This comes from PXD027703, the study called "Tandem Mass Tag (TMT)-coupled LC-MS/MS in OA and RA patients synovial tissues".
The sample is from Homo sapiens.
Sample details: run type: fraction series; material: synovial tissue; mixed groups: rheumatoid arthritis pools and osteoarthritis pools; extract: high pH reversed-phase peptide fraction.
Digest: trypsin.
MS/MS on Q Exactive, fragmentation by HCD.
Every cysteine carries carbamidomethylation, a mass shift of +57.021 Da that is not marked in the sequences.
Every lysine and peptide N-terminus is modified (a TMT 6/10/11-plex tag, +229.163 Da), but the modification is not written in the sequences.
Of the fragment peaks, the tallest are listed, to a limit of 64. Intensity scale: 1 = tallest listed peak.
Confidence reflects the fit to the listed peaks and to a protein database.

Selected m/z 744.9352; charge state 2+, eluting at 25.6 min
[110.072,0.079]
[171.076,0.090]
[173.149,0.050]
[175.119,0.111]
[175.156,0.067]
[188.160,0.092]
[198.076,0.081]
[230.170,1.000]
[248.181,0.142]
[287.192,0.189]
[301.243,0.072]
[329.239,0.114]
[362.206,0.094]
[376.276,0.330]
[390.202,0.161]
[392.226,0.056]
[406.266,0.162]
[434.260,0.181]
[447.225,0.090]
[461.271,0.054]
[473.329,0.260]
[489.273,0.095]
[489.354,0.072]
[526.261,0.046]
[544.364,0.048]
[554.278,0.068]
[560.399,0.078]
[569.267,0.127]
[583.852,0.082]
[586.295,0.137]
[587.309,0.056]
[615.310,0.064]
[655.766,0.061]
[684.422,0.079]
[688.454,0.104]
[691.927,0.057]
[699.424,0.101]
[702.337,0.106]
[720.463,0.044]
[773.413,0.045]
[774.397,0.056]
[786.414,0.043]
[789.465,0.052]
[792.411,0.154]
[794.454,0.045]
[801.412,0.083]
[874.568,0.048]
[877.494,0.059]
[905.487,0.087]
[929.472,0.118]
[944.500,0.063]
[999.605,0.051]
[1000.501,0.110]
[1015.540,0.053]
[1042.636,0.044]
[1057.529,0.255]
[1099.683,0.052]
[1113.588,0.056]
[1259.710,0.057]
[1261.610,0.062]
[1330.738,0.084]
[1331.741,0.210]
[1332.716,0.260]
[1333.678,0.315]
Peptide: CGPASVQAIK [very high, 99%]
Formula: C59[13C]8H115N15[15N]2O18S
Monoisotopic mass: 1487.8536 Da
Share of listed intensity explained: 37%
Protein: Coagulation factor XIII A chain (F13A1, P00488)
Neutral mass: 1487.856 Da
Residues the ladder does not order: P3-A4
Fragment assignments: 376.276 [y1], 489.354 [y2], 560.399 [y3], 688.454 [y4], 874.568 [y6], 1042.636 [y8], 1099.683 [y9], 390.202 [b1], 447.225 [b2], 615.310 [b4], 702.337 [b5], 801.412 [b6], 929.472 [b7], 1000.501 [b8], 1113.588 [b9], 526.261 [b3-H2O], 362.206 [a1], 773.413 [a6], 230.170 [cleaved tag]